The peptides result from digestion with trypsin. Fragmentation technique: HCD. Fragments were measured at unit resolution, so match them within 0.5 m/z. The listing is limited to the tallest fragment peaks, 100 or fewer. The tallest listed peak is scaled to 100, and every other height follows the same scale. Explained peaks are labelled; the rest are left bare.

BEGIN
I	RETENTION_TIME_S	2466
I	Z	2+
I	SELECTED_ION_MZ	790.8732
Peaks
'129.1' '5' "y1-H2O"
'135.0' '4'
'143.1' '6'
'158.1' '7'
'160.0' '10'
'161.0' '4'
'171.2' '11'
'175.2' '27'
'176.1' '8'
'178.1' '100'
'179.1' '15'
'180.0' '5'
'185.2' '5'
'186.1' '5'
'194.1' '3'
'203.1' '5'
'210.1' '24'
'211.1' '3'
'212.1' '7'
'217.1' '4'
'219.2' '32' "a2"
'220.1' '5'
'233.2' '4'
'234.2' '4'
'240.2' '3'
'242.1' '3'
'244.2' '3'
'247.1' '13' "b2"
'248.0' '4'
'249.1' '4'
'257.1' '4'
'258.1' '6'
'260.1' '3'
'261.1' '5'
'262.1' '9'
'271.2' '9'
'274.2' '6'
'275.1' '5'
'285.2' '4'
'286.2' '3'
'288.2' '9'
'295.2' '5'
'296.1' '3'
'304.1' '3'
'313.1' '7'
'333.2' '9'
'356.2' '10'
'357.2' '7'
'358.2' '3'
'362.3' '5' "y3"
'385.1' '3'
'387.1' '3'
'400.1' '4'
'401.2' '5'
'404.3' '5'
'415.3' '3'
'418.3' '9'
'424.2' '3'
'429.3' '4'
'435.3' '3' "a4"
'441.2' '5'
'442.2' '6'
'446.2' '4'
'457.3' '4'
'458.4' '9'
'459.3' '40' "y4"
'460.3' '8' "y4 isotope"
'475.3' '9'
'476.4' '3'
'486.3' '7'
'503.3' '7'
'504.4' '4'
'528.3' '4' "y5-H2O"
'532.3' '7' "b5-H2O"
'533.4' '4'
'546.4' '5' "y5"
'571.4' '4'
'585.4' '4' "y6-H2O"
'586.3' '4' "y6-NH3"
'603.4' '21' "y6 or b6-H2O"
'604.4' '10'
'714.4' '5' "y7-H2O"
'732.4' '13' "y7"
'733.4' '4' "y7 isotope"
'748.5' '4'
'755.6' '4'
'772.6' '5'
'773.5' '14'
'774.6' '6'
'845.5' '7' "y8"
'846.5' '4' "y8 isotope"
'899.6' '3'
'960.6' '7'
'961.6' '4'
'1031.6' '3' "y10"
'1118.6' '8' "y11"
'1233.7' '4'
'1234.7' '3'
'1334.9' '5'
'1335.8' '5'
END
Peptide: VFTDSADLEGSPSQK
Confidence: 0.99
PTMs: none
Chemical formula: C67H105N17O27
Calculated monoisotopic mass: 1579.7366 Da
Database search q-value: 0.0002
Order taken from the database: V1-F2, T3-D4, A6-D7, E9-G10, S13-K15